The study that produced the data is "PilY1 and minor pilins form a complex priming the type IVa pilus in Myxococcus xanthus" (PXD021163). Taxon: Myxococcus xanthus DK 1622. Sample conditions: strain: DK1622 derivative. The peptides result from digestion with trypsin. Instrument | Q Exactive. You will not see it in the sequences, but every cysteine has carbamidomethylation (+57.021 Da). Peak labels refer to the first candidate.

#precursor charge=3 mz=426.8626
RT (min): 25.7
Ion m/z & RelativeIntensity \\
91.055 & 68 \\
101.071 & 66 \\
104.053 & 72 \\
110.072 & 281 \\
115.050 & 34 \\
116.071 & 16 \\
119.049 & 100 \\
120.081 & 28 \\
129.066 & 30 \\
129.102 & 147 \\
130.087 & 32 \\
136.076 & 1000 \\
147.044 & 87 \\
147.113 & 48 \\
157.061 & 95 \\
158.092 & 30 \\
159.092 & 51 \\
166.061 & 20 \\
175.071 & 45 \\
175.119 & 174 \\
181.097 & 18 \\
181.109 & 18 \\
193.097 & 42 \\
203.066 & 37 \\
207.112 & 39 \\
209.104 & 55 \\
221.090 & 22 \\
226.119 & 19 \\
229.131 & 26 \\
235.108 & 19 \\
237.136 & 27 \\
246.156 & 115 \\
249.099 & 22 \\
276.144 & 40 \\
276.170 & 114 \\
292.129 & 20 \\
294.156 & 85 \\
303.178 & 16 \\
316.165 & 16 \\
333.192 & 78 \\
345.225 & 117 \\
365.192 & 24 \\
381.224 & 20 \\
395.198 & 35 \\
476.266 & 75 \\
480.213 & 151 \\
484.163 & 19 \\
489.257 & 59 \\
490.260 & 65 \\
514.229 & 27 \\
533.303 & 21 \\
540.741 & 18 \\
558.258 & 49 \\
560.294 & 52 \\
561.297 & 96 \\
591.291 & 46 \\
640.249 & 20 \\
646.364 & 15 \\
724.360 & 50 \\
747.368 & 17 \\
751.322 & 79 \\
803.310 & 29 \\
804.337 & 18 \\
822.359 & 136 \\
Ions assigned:
136.076 → immonium Y
110.072 → immonium H
175.119 → y1
480.213 → y8(2+)
822.359 → y7
345.225 → y3
246.156 → y2
294.156 → internal GVH
751.322 → y6
476.266 → y4
104.053 → immonium M
209.104 → internal HA
558.258 → y10(2+)
591.291 → y5
193.097 → a2
158.092 → y1-NH3
803.310 → b7
237.136 → internal VH
229.131 → y2-NH3
365.192 → internal GVHA
221.090 → b2
484.163 → internal HACD
181.109 → internal HA-CO
Candidate: YGVHACDMVAR (confidence 99%)
Formula: C53H83N17O16S2; Monoisotopic mass: 1277.5645 Da; Mass error: +1.1 ppm; Matched intensity: 60%; Cleavages seen: 10 of 10; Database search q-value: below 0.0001; Protein: ATP-dependent 6-phosphofructokinase (pfkA, Q1CYM6); Position in protein: 293-303; Neutral mass: 1277.566 Da; Order taken from the database: none